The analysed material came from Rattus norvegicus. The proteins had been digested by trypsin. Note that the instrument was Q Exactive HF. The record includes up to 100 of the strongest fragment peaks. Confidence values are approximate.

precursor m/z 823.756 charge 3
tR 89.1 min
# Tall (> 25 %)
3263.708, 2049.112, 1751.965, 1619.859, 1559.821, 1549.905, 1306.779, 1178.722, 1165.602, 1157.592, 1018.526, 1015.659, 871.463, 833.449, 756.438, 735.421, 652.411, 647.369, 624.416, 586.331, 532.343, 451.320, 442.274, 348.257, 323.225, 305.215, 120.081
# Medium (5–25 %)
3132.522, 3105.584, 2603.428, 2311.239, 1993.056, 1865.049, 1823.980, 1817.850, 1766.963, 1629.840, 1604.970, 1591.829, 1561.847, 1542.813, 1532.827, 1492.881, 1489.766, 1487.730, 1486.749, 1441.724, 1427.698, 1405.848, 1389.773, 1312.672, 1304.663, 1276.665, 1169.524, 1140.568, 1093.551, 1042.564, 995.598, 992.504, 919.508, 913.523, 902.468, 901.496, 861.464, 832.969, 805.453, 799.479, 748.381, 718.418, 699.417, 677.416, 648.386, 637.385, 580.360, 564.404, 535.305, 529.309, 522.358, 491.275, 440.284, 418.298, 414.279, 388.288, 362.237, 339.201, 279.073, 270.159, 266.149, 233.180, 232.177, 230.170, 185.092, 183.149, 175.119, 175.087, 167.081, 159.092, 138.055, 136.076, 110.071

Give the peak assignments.
175.119 y1 +R; 529.309 y5; 586.331 y6 +G; 699.417 y7 +L; 756.438 y8 +G; 871.463 y9 +D; 1018.526 y10 +F; 1165.602 y11 +F; 1312.672 y12 +F; 1427.698 y13 +D; 1817.850 y16 +FNE; 442.274 b1 +[TMTpro]-H; 652.411 b3 +PI; 799.479 b4 +F; 913.523 b5 +N; 1042.564 b6 +E; 1157.592 b7 +D; 1304.663 b8 +F; 1140.568 b7-NH3; 414.279 a1; 624.416 a3; 1276.665 a8; 339.201 int(LGPA); 110.071 H immonium; 120.081 F immonium; 305.215 intact tag

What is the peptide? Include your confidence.
* [TMTpro]-HPIFNEDFFFDGLGPASVR (confident)

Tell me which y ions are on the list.
y1, y5, y6, y7, y8, y9, y10, y11, y12, y13 and y16.